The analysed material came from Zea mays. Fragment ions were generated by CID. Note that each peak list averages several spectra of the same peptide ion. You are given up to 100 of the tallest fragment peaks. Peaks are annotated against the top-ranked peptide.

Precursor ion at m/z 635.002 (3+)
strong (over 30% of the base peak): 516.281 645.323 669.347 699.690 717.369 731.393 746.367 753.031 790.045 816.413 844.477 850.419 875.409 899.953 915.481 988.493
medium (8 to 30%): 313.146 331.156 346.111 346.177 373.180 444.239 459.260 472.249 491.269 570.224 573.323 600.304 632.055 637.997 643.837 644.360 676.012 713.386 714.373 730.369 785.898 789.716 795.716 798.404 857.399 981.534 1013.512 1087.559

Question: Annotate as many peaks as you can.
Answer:
y3+ +GNR	346.177
y4+ +L	459.260
y5+ +G	516.281
y6+ +E	645.323
y7+ +T	746.367
y8+ +E	875.409
y9+ +L	988.493
y10+ +V	1087.559
y13++ +PQF	730.369
b3+ +TTQ	331.156
b4+ +I	444.239
b6+ +PQ	669.347
b7+ +F	816.413
b8+ +V	915.481
y8-H2O+	857.399
b3-H2O+	313.146
b7-H2O+	798.404
int PQF	373.180
int PQFV	472.249
int PQFVLE	714.373

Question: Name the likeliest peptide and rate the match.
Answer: TTQIPQFVLETEGLGNR [99%]